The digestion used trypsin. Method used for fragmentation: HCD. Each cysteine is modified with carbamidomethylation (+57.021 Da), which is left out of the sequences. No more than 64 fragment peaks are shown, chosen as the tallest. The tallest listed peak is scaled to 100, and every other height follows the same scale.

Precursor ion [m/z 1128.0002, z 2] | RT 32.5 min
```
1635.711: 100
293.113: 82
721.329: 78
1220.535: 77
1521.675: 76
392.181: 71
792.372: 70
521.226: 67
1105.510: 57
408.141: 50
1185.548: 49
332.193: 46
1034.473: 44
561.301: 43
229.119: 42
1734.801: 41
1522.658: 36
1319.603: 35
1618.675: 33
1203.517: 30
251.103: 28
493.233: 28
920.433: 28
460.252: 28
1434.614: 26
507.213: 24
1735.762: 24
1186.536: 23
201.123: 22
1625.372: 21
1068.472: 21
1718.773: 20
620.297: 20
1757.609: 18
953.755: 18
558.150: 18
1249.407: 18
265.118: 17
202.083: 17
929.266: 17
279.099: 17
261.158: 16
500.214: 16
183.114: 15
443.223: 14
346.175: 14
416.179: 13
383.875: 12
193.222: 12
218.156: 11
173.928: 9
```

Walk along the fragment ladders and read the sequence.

Precursor neutral mass is 2253.986 Da (m/z 1128.0002, charge state 2+).

y ladder from the C-terminus, baseline water + proton = 19.018:
y2 261.158: +242.140 = tentatively E + L/I, or K + N, order unknown
y3 332.193: +71.035 = A
y4 460.252: +128.059 = Q
y5 561.301: +101.049 = T
y6 721.329: +160.028 = C(+57.02)
y7 792.372: +71.043 = A
y8 920.433: +128.061 = Q
y9 1034.473: +114.040 = N
y10 1105.510: +71.037 = A
y11 1220.535: +115.025 = D
y12 1319.603: +99.068 = V
y13 1434.614: +115.011 = D
What is left from the last y ion to MH+: 820.38 = an open gap

b ions in order from the N-terminus, measured from a proton (1.007):
b2 229.119: +228.112 = tentatively D + L/I, or E + V, or M + P, order unknown
b3 392.181: +163.062 = Y
b4 521.226: +129.045 = E
b5 620.297: +99.071 = V

Joining the ladders at b 620.297 and y 1434.614: 201.09 = tentatively N + S, order unknown

The steps fix [228.112 Da]YEV[201.09 Da]DVDANQACTQA[242.140 Da], where a mass stands for residues that they leave open.

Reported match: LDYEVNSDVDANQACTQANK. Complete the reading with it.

228.112 Da is LD, whose residues add up to 228.111.
201.09 Da is NS, whose residues add up to 201.075.
242.140 Da is NK, whose residues add up to 242.138.
Its calculated mass is 2253.981 Da, and the precursor gives 2253.986.

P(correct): 0.99
Assigned peaks:
261.158: y2 +NK
332.193: y3 +A
460.252: y4 +Q
561.301: y5 +T
721.329: y6 +C
792.372: y7 +A
920.433: y8 +Q
1034.473: y9 +N
1105.510: y10 +A
1220.535: y11 +D
1319.603: y12 +V
1434.614: y13 +D
1521.675: y14 +S
1635.711: y15 +N
1734.801: y16 +V
229.119: b2 +LD
392.181: b3 +Y
521.226: b4 +E
620.297: b5 +V
443.223: y4-NH3
1618.675: y15-NH3
1203.517: b11-H2O
201.123: a2
493.233: a4
202.083: internal NS
251.103: internal DY-CO
265.118: internal YE-CO
279.099: internal DY
293.113: internal YE
408.141: internal DYE
416.179: internal VNSD
507.213: internal DYEV